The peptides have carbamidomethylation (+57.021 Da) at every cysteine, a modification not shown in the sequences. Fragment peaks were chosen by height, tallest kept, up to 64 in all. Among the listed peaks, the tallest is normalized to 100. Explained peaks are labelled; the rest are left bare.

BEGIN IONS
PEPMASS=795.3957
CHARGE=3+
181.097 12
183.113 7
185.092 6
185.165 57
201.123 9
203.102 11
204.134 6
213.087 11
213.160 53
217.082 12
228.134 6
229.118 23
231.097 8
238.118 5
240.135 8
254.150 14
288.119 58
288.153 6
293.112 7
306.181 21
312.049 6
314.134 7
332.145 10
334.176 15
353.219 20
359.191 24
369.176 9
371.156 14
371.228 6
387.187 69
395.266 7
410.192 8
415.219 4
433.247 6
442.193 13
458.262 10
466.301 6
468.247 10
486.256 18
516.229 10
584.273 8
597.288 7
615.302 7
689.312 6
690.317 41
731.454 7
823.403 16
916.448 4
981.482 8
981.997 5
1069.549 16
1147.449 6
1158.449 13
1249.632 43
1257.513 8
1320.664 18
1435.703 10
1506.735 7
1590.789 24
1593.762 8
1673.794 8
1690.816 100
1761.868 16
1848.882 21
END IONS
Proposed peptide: unknown
Observed mass: 2383.165 Da

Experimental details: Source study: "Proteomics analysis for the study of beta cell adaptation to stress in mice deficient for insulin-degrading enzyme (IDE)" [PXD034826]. Organism(s): Mus musculus. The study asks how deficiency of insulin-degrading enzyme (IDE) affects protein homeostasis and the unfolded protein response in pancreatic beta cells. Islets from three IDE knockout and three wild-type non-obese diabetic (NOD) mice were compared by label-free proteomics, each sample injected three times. Sample conditions: strain: NOD; material: pancreatic islets. Digested with trypsin. The measurements were made on timsTOF. Fragments with a clear isotope pattern were recalculated as singly charged ions.